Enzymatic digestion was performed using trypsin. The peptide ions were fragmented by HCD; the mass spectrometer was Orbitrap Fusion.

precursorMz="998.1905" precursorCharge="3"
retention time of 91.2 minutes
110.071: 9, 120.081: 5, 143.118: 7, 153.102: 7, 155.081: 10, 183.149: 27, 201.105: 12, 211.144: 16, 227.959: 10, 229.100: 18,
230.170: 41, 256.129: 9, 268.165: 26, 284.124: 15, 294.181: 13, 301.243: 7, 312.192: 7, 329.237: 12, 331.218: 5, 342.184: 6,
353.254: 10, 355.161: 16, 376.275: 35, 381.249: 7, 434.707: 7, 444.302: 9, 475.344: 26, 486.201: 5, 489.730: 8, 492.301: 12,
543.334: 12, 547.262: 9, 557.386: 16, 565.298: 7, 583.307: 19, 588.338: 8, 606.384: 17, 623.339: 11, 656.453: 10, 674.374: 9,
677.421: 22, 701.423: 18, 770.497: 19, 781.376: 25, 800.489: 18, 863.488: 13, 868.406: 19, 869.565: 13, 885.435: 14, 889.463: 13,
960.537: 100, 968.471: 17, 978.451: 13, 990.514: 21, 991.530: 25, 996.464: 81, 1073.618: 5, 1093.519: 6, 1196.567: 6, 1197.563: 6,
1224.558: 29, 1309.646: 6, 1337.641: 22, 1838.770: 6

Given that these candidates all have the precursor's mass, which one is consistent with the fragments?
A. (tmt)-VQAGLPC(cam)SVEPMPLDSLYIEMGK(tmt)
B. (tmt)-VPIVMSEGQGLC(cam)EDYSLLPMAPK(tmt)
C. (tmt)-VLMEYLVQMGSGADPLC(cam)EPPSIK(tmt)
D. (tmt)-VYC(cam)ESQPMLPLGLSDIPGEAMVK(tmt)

D, (tmt)-VYC(cam)ESQPMLPLGLSDIPGEAMVK(tmt). Number of matched b and y ions: 2 for A, 3 for B, 3 for C and 15 for D.

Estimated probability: 0.99
Fragment ions: y1 = 376.275, y2 = 475.344, y3 = 606.384, y4 = 677.421, y6 = 863.488, y7 = 960.537, y8 = 1073.618, b1 = 329.237, b2 = 492.301, b4 = 781.376, b5 = 868.406, b6 = 996.464, b7 = 1093.519, b8 = 1224.558, b9 = 1337.641, b6-H2O = 978.451, a1 = 301.243, a6 = 968.471, a8 = 1196.567, a9 = 1309.646, int PG = 155.081, int LP-CO = 183.149, int PM-CO = 201.105, int LP = 211.144, int PM = 229.100, int PLG = 268.165, int PGE = 284.124, int PML = 342.184, int PGEA = 355.161, int LPLG = 381.249, int PGEAM = 486.201, int PLGLSD = 583.307, intact tag = 230.170, a8 13C = 1197.563